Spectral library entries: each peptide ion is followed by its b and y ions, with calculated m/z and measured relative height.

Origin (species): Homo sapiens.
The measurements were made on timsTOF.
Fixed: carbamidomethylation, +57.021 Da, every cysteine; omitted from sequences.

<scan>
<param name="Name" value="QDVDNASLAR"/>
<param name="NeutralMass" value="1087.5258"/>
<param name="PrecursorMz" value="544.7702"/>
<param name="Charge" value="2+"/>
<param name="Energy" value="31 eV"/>
<mz_values>244.0928 246.1561 343.1612 359.2401 446.2722 458.1881 517.3093 572.2311 631.3522 643.2682 730.3002 746.3792 845.4476 960.4745</mz_values>
<intensity_values>0.05 0.13 0.07 0.10 0.48 0.05 0.57 0.03 0.57 0.03 0.03 1.00 0.53 0.19</intensity_values>
<ann>"b2" "y2" "b3" "y3" "y4" "b4" "y5" "b5" "y6" "b6" "b7" "y7" "y8" "y9"</ann>
</scan>

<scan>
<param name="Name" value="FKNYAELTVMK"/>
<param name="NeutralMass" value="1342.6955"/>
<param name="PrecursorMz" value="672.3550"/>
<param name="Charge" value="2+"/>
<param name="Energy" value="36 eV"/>
<mz_values>377.2217 390.2136 478.2694 591.3535 720.3961 791.4332 866.4407 954.4965 967.4883 1066.5568 1068.5394</mz_values>
<intensity_values>0.75 0.94 0.79 0.55 0.23 0.87 1.00 0.51 0.32 0.99 0.62</intensity_values>
<ann>"y3" "b3" "y4" "y5" "y6" "y7" "b7" "y8" "b8" "b9" "y9"</ann>
</scan>

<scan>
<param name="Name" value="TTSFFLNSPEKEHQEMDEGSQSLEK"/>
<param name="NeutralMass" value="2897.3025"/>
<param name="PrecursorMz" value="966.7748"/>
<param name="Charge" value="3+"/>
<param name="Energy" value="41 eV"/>
<mz_values>290.1347 690.8010 748.3835 759.3304 759.8648 811.3985 823.8941 877.4261 888.4154 1011.4491 1044.4629 1101.4844 1158.0265 1231.5607</mz_values>
<intensity_values>0.65 0.21 0.37 0.49 1.00 0.35 0.87 0.57 0.65 0.98 0.49 0.46 0.25 0.55</intensity_values>
<ann>"b3" "y12++" "y7" "y13++" "b13++" "b7" "b14++" "y8" "b15++" "b17++" "y18++" "y19++" "y20++" "y21++"</ann>
</scan>

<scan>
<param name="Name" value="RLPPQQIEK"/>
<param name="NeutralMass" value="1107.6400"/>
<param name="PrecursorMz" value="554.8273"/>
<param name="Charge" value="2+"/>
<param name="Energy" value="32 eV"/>
<mz_values>270.1924 389.2395 592.3566 645.3566 720.4152 742.4094 833.4992 839.4622 952.5462 962.5418</mz_values>
<intensity_values>0.51 1.00 0.22 0.56 0.97 0.43 0.49 0.39 0.28 0.23</intensity_values>
<ann>"b2" "y3" "b5" "y5" "b6" "y6" "b7" "y7" "y8" "b8"</ann>
</scan>

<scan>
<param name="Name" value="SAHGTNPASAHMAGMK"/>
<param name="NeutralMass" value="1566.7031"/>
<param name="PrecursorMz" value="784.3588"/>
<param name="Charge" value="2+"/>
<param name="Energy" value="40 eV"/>
<mz_values>278.1533 296.1353 353.1568 406.2119 454.2045 537.2524 568.2474 665.3002 674.3113 736.3373 745.3484 823.3693 832.3804 894.4064 903.4175 1000.4703 1031.4653 1114.5132 1215.5609 1272.5824</mz_values>
<intensity_values>0.75 0.57 0.69 0.63 0.74 0.56 0.69 0.81 1.00 0.57 0.18 0.37 0.45 0.40 0.26 0.47 0.20 0.25 0.67 0.60</intensity_values>
<ann>"y2" "b3" "b4" "y4" "b5" "y5" "b6" "b7" "y6" "b8" "y7" "b9" "y8" "b10" "y9" "y10" "b11" "y11" "y12" "y13"</ann>
</scan>

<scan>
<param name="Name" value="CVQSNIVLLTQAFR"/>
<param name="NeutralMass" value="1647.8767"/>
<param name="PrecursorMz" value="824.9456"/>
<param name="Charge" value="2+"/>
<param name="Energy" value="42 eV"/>
<mz_values>260.1064 388.1649 393.2245 475.1970 521.2831 589.2399 622.3307 702.3239 735.4148 801.3923 848.4988 914.4764 947.5673 1060.6514 1128.6082 1174.6942 1261.7263 1389.7849</mz_values>
<intensity_values>1.00 0.66 0.29 0.22 0.25 0.56 0.64 0.32 0.43 0.34 0.16 0.25 0.52 0.40 0.23 0.22 0.17 0.22</intensity_values>
<ann>"b2" "b3" "y3" "b4" "y4" "b5" "y5" "b6" "y6" "b7" "y7" "b8" "y8" "y9" "b10" "y10" "y11" "y12"</ann>
</scan>